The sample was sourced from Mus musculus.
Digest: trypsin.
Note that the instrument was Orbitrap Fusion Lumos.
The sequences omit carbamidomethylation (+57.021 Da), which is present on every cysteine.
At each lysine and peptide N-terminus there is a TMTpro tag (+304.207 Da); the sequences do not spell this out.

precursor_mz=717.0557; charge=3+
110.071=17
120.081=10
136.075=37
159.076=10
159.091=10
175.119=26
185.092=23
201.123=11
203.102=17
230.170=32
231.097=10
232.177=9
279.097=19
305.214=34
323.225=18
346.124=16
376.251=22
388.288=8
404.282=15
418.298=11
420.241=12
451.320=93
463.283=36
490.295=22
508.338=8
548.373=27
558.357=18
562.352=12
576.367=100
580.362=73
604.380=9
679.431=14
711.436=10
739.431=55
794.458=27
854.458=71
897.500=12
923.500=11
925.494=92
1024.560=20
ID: ASLYN[Deamidated]AVTTEDVEK
ID confidence: secure, 99%
Chemical formula: C82[13C]14H155N17[15N]4O33 | Mass error: +0.3 ppm | Share of listed intensity explained: 80% | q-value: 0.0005 | Species: Mus musculus
Annotation:
451.320 → y1
580.362 → y2
679.431 → y3
794.458 → y4
923.500 → y5
376.251 → b1
463.283 → b2
576.367 → b3
739.431 → b4
854.458 → b5
925.494 → b6
1024.560 → b7
562.352 → y2-H2O
558.357 → b3-H2O
548.373 → a3
711.436 → a4
897.500 → a6
185.092 → int. TT-H2O
201.123 → int. SL
203.102 → int. TT
231.097 → int. TE
279.097 → int. YN[Deamidated]
346.124 → int. TED
136.075 → immonium Y
305.214 → tag ion